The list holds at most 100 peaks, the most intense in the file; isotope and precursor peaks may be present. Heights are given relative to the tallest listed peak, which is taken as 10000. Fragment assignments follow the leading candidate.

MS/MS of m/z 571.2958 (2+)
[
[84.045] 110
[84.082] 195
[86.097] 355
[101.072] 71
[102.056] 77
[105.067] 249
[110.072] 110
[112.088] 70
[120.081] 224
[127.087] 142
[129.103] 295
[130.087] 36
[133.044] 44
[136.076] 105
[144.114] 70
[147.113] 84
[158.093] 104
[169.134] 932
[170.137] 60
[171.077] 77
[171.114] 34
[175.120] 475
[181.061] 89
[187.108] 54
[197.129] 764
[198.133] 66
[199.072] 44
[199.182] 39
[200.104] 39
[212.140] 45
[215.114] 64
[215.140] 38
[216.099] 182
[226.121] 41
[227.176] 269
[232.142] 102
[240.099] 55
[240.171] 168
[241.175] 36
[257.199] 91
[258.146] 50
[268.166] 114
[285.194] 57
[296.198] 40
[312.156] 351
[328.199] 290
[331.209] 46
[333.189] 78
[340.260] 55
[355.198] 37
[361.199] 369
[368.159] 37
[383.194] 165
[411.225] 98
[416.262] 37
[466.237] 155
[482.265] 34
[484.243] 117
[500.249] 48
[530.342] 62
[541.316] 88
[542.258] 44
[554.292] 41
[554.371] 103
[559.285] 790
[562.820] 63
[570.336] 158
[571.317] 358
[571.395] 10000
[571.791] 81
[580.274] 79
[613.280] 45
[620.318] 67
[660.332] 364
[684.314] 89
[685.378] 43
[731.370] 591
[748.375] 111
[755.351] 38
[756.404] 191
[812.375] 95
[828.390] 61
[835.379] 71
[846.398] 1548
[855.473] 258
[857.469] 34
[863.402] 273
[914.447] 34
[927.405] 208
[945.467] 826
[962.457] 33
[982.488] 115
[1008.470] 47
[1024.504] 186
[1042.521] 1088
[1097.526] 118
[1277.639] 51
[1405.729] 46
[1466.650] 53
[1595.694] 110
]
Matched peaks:
  175.120 y1 +R
  333.189 y3 +SA
  559.285 y5 +PE
  660.332 y6 +T
  731.370 y7 +A
  846.398 y8 +N[Deamidated]
  945.467 y9 +V
  1042.521 y10 +P
  197.129 b2 +VP
  296.198 b3 +V
  411.225 b4 +N[Deamidated]
  482.265 b5 +A
  158.093 y1-17
  542.258 y5-17
  828.390 y8-18
  1024.504 y10-18
  169.134 a2
  312.156 int(PVN[Deamidated])
  383.194 int(PVN[Deamidated]A)
  484.243 int(PVN[Deamidated]AT)
  84.045 E-18 immonium
  102.056 E immonium
  112.088 R-17 immonium
  170.137 a2 isotope
  198.133 b2 isotope
Candidates:
- VPVN[Deamidated]ATPESAR, confident, 99%
Modifications: deamidation on N4 | Formula: C48H80N14O18 | Precursor mass error: -0.4 ppm | Cleavages seen: 8 of 10 | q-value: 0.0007 | Observed mass: 1140.577 Da

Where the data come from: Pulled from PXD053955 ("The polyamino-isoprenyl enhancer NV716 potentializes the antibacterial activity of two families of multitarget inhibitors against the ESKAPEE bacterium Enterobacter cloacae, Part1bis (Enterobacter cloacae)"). The sample comes from Enterobacter cloacae. Sample details: strain: ATCC 23355; material: cell lysate; extract: streptavidin enrichment of click-labelled proteins. Digested with trypsin. Instrument | Q Exactive Plus. Multiply charged fragments may be listed at their singly charged m/z, since the data were charge-deconvoluted.